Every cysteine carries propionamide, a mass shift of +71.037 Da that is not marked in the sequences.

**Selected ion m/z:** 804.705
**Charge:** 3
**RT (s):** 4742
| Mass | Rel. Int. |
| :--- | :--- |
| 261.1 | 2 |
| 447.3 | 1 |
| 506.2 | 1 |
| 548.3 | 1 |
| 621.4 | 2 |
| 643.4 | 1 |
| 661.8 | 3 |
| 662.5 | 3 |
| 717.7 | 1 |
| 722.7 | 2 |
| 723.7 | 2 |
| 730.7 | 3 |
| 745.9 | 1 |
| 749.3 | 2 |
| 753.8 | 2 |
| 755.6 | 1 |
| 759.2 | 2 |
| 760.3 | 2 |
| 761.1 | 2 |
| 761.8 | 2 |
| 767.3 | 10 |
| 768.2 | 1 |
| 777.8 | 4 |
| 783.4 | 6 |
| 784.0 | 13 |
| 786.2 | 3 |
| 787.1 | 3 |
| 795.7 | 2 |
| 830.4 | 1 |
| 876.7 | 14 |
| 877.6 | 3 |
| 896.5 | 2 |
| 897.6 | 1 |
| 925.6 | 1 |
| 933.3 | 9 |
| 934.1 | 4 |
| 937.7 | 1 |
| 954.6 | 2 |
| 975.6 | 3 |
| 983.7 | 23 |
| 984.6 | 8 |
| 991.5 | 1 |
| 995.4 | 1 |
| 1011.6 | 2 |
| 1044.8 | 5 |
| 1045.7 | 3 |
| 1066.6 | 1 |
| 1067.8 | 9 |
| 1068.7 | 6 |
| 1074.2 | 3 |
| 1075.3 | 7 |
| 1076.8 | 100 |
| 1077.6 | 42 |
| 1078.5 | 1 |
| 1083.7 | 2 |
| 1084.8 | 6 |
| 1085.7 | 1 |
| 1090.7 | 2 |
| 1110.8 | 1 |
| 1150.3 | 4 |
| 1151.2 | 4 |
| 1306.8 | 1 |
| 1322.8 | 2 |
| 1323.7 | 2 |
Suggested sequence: IM[Oxidation]WTLYEHPDVDFQDLAM[Oxidation]R [near certain]
Chemical formula: C108H158N26O33S2; Theoretical neutral mass: 2411.0926 Da; Share of listed intensity explained: 51%; Backbone bonds with an ion: 7 of 18; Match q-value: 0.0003; Source protein: Aldehyde-alcohol dehydrogenase (adhE1, Q184F6); Residues: 558-576; Protein's organism: Clostridioides difficile; Measured neutral mass: 2411.093 Da
Ions assigned: {"y11": 1322.8, "y11²⁺": 661.8, "y12²⁺": 730.7, "y14²⁺": 876.7, "y15²⁺": 933.3, "y16²⁺": 983.7, "y17²⁺": 1076.8, "y18²⁺": 1150.3, "y18³⁺": 767.3, "b8": 1090.7, "y17-H2O²⁺ or y17-NH3²⁺": 1067.8, "y11+i": 1323.7}

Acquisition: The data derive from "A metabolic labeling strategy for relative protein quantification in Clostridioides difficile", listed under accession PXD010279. Sample source (organism): Clostridioides difficile 630. Cytosolic protein from sonicated cells, 14N sample mixed 1:1 with 15N heavy standard, SDS-PAGE with 10 gel slices, in-gel trypsin digestion, iRT peptides; nanoLC C18 80 min gradient, LTQ Orbitrap Velos Pro, top-20 DDA. The sample: strain: 630Δerm; material: cells; extract: cytosolic protein fraction; medium: brain heart infusion (BHI) complex medium; time: late exponential phase; internal standard: 15N-labelled cells grown on 15N-CDCM. Digestion: trypsin. Fragmentation was carried out by CID, with LTQ Orbitrap Velos as the instrument. Fragments were measured at unit resolution, so match them within 0.5 m/z.